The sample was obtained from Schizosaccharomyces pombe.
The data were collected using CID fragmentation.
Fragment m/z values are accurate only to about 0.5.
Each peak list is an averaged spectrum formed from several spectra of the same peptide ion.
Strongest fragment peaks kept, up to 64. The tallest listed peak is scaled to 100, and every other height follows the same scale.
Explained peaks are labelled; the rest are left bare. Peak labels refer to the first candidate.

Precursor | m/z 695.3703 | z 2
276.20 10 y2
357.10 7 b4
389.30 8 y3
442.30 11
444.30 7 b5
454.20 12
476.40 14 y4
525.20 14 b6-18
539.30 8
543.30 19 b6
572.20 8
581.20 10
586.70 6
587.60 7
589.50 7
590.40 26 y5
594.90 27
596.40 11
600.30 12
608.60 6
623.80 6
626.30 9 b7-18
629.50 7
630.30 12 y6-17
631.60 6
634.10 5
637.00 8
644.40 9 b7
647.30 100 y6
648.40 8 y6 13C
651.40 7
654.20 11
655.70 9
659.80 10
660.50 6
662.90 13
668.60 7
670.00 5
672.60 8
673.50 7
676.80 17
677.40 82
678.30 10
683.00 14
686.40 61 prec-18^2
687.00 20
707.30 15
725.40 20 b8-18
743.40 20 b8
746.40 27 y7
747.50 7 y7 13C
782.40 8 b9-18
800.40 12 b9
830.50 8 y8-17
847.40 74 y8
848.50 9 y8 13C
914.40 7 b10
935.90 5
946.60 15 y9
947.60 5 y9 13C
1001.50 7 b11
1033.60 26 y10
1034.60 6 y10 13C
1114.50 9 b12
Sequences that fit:
1) DLGASVTVGNSLTR 99%
Modifications: none
Elemental formula: C57H100N18O22
Calculated monoisotopic mass: 1388.7260 Da
Share of listed intensity explained: 58%
Bonds covered: 9 of 13
Protein: Small ribosomal subunit protein bS21m (mrp21, Q8WZK1)
Location: 46-59
Organism: Schizosaccharomyces pombe